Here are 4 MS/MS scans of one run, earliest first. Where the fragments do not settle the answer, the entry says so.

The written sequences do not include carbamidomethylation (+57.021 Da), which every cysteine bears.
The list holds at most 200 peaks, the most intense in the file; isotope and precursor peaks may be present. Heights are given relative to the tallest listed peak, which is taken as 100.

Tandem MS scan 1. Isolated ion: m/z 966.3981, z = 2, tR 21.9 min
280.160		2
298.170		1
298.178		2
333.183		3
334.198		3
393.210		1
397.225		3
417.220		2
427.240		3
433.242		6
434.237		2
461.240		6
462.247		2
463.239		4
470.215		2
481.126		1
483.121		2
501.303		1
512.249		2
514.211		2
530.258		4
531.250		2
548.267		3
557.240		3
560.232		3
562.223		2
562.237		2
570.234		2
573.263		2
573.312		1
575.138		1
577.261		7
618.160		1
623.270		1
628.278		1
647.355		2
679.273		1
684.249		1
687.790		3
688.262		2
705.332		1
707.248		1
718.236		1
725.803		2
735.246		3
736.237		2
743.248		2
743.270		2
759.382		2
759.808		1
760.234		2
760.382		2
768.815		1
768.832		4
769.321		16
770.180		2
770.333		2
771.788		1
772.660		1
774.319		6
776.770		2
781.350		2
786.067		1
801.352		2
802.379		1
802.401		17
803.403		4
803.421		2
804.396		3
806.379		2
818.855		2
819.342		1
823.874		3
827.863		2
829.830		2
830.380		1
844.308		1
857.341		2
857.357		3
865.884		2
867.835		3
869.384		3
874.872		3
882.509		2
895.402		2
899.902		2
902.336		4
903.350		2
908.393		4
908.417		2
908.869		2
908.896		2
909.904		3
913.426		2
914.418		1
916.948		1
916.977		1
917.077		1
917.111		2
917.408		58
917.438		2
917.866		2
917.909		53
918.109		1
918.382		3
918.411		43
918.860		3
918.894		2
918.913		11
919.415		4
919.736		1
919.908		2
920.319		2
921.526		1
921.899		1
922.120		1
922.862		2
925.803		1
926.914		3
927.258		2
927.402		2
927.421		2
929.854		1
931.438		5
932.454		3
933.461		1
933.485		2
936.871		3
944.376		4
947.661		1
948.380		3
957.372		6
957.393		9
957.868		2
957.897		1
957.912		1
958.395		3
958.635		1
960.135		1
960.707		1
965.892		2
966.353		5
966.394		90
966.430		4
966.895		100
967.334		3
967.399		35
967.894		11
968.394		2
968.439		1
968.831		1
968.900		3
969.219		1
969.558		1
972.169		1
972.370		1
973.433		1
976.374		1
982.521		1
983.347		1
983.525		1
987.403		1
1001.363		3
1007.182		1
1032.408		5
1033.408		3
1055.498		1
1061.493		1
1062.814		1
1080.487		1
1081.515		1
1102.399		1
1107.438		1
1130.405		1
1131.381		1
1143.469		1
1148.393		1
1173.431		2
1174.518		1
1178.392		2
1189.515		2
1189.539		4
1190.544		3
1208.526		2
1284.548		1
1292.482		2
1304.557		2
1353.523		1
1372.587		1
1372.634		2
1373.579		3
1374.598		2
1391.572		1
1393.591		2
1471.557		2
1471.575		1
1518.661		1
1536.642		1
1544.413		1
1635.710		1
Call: PTVYS[+79.9663]DEEEPKDESAR
Reliability: firm, 99%
PTMs: phosphorylation on S5; Calculated mass: 1930.7833 Da; Explained intensity: 64%; Peptide ends: one end was not made by the enzyme
Marked peaks:
280.160 b(3)-H2O+
298.178 b(3)+
333.183 y(3)+
433.242 a(4)+
461.240 b(4)+
462.247 b(4)+ 13C
530.258 b(5)-H3PO4+
560.232 y(5)-NH3+
575.138 int YS[+79.9663]DE
577.261 y(5)+
743.270 b(6)+
768.832 y(13)-H3PO4++
774.319 b(7)-H3PO4+
802.401 y(7)+
803.403 y(7)+ 13C
908.869 y(15)-H2O++
913.426 y(8)-H2O+
914.418 y(8)-NH3+
917.408 precursor-H3PO4++
917.866 y(15)++
917.909 precursor-H3PO4++ 13C
918.411 precursor-H3PO4++ 13C2
918.913 precursor-H3PO4++ 13C3
931.438 y(8)+
957.393 precursor-H2O++
957.897 precursor-H2O++ 13C
958.395 precursor-H2O++ 13C2
966.394 precursor++
966.895 precursor++ 13C
967.399 precursor++ 13C2
967.894 precursor++ 13C3
983.347 b(8)-H2O+
1001.363 b(8)+
1032.408 b(9)-H3PO4+
1033.408 b(9)-H3PO4+ 13C
1102.399 a(9)+
1130.405 b(9)+
1189.539 y(10)+
1190.544 y(10)+ 13C
1304.557 y(11)+
1372.587 b(12)-H3PO4+
1373.579 y(12)-H3PO4+
1471.557 y(12)+
1536.642 y(13)-H3PO4+
1635.710 y(14)-H3PO4+

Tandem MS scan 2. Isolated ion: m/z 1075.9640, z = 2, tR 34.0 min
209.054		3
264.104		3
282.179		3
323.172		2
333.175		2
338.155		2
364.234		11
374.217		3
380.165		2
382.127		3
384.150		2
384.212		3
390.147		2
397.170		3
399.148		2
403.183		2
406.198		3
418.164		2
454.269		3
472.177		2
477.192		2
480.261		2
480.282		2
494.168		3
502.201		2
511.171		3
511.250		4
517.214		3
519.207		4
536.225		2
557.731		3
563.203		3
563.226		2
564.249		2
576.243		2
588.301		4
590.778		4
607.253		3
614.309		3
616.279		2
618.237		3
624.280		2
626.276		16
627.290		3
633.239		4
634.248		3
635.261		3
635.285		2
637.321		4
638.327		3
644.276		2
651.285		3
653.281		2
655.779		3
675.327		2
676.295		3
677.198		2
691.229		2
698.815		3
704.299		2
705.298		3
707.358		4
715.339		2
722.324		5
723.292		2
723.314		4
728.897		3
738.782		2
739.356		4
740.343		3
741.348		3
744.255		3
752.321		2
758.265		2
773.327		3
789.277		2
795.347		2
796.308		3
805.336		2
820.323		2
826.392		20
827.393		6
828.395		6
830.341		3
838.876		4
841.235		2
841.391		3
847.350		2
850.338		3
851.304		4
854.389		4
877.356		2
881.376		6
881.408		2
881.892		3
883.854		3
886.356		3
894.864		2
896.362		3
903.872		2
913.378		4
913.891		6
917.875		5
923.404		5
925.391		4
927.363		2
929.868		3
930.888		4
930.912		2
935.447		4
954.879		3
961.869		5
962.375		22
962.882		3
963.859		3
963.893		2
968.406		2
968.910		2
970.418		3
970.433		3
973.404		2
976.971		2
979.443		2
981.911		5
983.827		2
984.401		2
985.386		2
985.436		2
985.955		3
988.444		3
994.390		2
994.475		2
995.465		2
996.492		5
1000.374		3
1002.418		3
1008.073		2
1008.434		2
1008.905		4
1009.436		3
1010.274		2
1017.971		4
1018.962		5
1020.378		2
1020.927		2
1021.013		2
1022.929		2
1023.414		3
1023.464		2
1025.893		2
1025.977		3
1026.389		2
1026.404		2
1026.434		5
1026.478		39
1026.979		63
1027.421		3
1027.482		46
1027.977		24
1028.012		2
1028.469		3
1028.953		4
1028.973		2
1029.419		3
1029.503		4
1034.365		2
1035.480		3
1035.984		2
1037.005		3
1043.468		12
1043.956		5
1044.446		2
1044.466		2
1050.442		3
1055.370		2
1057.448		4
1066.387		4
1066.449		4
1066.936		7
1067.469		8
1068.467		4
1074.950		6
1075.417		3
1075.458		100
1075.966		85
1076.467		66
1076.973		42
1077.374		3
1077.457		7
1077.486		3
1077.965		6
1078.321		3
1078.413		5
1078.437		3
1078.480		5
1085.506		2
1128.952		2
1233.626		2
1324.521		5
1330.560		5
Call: IIHGSES[+79.9663]M[+15.9949]DSGISLDNSYK at M+2
Reliability: tentative, 50%
Close rivals: IIHGS[+79.9663]ESM[+15.9949]DSGISLDNSYK at M+2 (speculative, 20%); IIHGSESM[+15.9949]DS[+79.9663]GISLDNSYK at M+2 (speculative, 20%)
The fragments leave the site open.
Marked peaks, taking the likeliest candidate:
364.234 b(3)+
511.250 y(4)+
590.778 y(11)-H2O++
626.276 y(5)+
637.321 b(6)+
638.327 b(6)+ 13C
722.324 y(6)-NH3+
739.356 y(6)+
826.392 y(7)+
827.393 y(7)+ 13C
828.395 y(7)+ 13C2
929.868 y(17)-CH4SO++
961.869 y(17)++
962.375 y(17)++ 13C
962.882 y(17)++ 13C2
968.406 b(9)-H3PO4+
996.492 y(9)+
1025.977 precursor-H3PO4++
1066.387 b(9)+
1066.449 precursor-NH3++

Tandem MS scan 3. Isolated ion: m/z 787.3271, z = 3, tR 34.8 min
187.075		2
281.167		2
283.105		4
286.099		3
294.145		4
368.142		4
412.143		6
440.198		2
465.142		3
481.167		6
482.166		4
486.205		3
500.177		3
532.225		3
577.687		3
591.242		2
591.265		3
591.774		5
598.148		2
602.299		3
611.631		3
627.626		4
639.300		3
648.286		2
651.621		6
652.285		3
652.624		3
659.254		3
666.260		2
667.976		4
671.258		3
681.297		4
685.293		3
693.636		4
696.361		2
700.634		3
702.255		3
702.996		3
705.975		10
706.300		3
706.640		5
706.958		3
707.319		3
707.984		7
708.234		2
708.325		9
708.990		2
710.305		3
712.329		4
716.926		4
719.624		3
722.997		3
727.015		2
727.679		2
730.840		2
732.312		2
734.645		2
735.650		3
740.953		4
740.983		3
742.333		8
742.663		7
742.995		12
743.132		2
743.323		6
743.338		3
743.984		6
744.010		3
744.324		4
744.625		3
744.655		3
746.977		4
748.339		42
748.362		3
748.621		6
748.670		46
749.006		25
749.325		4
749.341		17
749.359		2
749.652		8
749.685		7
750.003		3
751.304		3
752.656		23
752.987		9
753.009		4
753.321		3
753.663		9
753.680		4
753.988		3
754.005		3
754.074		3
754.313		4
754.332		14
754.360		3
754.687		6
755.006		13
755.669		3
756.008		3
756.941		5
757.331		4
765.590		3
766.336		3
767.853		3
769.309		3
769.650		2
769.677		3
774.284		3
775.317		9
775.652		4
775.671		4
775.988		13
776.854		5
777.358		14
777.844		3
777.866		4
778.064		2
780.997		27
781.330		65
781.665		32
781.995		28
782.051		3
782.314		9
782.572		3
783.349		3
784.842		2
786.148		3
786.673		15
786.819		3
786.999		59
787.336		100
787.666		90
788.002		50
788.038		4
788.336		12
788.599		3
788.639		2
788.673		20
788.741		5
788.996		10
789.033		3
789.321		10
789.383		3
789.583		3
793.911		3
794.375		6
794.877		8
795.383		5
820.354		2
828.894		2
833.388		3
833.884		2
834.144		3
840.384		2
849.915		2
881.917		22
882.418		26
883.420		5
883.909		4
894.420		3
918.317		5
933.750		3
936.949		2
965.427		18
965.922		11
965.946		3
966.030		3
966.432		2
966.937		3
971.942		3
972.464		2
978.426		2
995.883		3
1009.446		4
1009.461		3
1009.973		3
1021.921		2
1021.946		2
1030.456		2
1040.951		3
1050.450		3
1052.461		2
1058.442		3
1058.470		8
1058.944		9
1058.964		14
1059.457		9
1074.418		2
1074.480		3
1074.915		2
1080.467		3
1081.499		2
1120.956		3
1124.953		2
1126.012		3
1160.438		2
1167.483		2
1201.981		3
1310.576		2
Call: ENGES[+79.9663]PLELEQLDQHHEM[+15.9949]K at M+1
Reliability: tentative, 40%
Close rivals: EN[+0.9840]GES[+79.9663]PLELEQLDQHHEM[+15.9949]K (speculative, 10%); other (tentative, 50%)
Deamidation and a 13C precursor both add about 1 Da.
Marked peaks, taking the likeliest candidate:
283.105 b(3)-H2O+
294.145 y(2)+
412.143 b(4)-H2O+
532.225 int QHHE
591.265 y(9)++
712.329 y(11)++
743.984 y(18)+++
744.324 y(18)+++ 13C
744.655 y(18)+++ 13C2
754.332 precursor-H3PO4+++
767.853 y(12)-H2O++
776.854 y(12)++
777.358 y(12)++ 13C
777.866 y(12)++ 13C2
780.997 precursor-H2O+++
781.330 precursor-NH3+++
781.665 precursor-NH3+++ 13C
781.995 precursor-NH3+++ 13C2
786.999 precursor+++
787.336 precursor+++ 13C
787.666 precursor+++ 13C2
788.002 precursor+++ 13C3
833.388 y(13)++
833.884 y(13)++ 13C
849.915 y(14)-CH4SO++
881.917 y(14)++
882.418 y(14)++ 13C
918.317 b(8)-H2O+
965.427 y(15)++
965.922 y(15)++ 13C
966.432 y(15)++ 13C2
966.937 y(15)++ 13C3
1009.461 y(17)-H3PO4++
1058.470 y(17)++
1058.964 y(17)++ 13C
1059.457 y(17)++ 13C2
1080.467 b(10)-H3PO4+
1160.438 b(10)-H2O+
1310.576 y(10)+

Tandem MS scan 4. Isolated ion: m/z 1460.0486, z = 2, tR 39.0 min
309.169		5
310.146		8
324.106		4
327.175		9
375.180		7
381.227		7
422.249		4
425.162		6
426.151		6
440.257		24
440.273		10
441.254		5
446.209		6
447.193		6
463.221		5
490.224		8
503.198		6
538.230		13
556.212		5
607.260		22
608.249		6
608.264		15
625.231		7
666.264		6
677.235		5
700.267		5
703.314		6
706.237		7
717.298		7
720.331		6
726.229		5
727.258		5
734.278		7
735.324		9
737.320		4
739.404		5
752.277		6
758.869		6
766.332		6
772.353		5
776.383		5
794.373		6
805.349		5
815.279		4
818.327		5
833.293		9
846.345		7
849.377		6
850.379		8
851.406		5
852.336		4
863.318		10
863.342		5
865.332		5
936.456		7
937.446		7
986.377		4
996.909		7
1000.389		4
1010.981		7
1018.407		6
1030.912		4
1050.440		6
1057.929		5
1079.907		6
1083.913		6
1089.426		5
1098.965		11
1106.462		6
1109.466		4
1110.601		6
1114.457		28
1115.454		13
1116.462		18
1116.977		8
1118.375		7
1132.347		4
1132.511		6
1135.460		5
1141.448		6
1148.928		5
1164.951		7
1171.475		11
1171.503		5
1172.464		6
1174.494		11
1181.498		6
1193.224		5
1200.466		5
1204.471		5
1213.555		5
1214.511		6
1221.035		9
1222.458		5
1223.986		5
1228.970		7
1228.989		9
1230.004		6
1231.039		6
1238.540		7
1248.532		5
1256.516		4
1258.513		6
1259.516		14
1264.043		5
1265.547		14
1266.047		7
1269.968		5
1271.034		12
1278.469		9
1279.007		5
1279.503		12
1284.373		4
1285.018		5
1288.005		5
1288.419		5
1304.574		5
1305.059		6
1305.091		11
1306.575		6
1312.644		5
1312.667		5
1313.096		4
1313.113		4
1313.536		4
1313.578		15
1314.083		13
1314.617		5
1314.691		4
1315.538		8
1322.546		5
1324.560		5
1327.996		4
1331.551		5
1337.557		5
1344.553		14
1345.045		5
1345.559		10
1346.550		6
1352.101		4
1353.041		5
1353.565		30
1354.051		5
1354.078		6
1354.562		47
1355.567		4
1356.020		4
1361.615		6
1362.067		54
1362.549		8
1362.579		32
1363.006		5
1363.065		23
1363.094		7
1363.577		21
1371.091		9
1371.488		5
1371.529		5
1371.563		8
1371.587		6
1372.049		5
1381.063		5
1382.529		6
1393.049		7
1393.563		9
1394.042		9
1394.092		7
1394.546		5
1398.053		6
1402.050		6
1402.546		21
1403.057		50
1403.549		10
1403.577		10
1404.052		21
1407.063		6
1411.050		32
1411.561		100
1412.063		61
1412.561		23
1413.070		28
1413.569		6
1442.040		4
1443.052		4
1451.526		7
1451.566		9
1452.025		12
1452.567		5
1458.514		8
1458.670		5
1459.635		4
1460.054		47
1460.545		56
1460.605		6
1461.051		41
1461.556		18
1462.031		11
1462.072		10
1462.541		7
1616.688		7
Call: S[+79.9663]RTLS[+79.9663]QSS[+79.9663]ESGTLSSGPPGHTMEVSC
Reliability: speculative, 35%
Close rivals: S[+79.9663]RTLS[+79.9663]QS[+79.9663]SESGTLSSGPPGHTMEVSC (speculative, 30%); S[+79.9663]RTLS[+79.9663]QSSES[+79.9663]GTLSSGPPGHTMEVSC (speculative, 15%); other (speculative, 20%)
The fragments leave the site open.
Marked peaks, taking the likeliest candidate:
324.106 b(2)+
327.175 b(3)-H3PO4+
425.162 b(3)+
440.257 b(4)-H3PO4+
538.230 b(4)+
607.260 b(5)-H3PO4+
608.264 b(5)-H3PO4+ 13C
625.231 y(5)+
735.324 b(6)-H3PO4+
815.279 b(6)-H2O+
833.293 b(6)+
863.342 y(7)+
1000.389 b(18)++
1098.965 b(21)-H3PO4++
1114.457 y(10)+
1115.454 y(10)+ 13C
1116.462 y(10)+ 13C2
1118.375 b(9)-H3PO4+
1171.475 y(11)+
1204.471 b(22)-H2O++
1228.989 b(23)-H3PO4++
1258.513 y(12)+
1411.050 precursor-H3PO4++
1411.561 precursor-H3PO4++ 13C
1412.063 precursor-H3PO4++ 13C2
1412.561 precursor-H3PO4++ 13C3
1451.526 precursor-NH3++
1452.025 precursor-NH3++ 13C
1616.688 y(16)+

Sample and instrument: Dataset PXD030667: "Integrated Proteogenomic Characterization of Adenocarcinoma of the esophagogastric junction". The material is from Homo sapiens. The protease here was trypsin. Analysis was carried out on autoflex.